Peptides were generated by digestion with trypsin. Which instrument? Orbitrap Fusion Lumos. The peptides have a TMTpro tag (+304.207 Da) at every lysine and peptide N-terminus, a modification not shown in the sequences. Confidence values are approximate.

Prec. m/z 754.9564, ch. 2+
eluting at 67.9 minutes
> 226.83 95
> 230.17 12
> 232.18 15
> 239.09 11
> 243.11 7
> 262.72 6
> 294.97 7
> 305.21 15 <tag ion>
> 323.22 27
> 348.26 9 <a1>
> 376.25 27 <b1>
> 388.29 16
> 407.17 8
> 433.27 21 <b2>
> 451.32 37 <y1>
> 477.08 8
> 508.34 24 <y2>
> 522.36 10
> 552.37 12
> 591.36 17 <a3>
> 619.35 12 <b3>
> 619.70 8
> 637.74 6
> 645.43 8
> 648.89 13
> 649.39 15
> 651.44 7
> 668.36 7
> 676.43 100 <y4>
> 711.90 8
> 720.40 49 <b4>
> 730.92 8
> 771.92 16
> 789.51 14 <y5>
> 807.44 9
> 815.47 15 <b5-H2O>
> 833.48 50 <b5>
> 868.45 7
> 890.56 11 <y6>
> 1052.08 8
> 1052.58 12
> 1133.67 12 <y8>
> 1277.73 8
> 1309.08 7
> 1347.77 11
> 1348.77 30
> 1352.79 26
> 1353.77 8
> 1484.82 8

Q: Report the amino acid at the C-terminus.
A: Lysine, i.e. K.

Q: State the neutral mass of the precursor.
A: 1507.898 Da, from (m/z − 1.00728) × 2.

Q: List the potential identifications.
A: AGWTLPAGK, 99%